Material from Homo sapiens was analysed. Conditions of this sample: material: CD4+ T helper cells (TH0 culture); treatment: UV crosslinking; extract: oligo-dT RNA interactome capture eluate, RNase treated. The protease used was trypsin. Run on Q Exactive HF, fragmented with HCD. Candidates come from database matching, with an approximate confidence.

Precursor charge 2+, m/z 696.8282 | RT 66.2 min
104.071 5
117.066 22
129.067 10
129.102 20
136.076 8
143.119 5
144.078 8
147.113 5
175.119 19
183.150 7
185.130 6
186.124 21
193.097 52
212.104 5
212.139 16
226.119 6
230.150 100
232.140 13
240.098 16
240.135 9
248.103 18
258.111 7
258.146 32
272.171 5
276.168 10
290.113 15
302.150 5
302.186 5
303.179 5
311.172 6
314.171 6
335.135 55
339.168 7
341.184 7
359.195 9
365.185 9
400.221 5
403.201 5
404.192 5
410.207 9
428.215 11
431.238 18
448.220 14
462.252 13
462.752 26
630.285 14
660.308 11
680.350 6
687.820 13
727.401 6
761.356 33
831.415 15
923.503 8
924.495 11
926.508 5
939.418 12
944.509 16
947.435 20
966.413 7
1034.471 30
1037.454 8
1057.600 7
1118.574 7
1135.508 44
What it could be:
1) (+57.02)-SLTSWTNDQGAR (confidence 60%)
Fragment matches:
104.071 5 unassigned
117.066 22 a1
129.067 10 internal GA
129.102 20 unassigned
136.076 8 unassigned
143.119 5 unassigned
144.078 8 unassigned
147.113 5 unassigned
175.119 19 y1
183.150 7 unassigned
185.130 6 unassigned
186.124 21 unassigned
193.097 52 unassigned
212.104 5 unassigned
212.139 16 unassigned
226.119 6 unassigned
230.150 100 a2
232.140 13 unassigned
240.098 16 unassigned
240.135 9 b2-H2O
248.103 18 unassigned
258.111 7 unassigned
258.146 32 b2
272.171 5 unassigned
276.168 10 unassigned
290.113 15 unassigned
302.150 5 unassigned
302.186 5 unassigned
303.179 5 y3
311.172 6 unassigned
314.171 6 unassigned
335.135 55 unassigned
339.168 7 unassigned
341.184 7 b3-H2O
359.195 9 b3
365.185 9 unassigned
400.221 5 unassigned
403.201 5 unassigned
404.192 5 unassigned
410.207 9 unassigned
428.215 11 b4-H2O
431.238 18 y4
448.220 14 unassigned
462.252 13 unassigned
462.752 26 unassigned
630.285 14 unassigned
660.308 11 y6
680.350 6 unassigned
687.820 13 parent-H2O++
727.401 6 unassigned
761.356 33 y7
831.415 15 unassigned
923.503 8 unassigned
924.495 11 unassigned
926.508 5 unassigned
939.418 12 unassigned
944.509 16 unassigned
947.435 20 y8
966.413 7 unassigned
1034.471 30 y9
1037.454 8 unassigned
1057.600 7 unassigned
1118.574 7 unassigned
1135.508 44 y10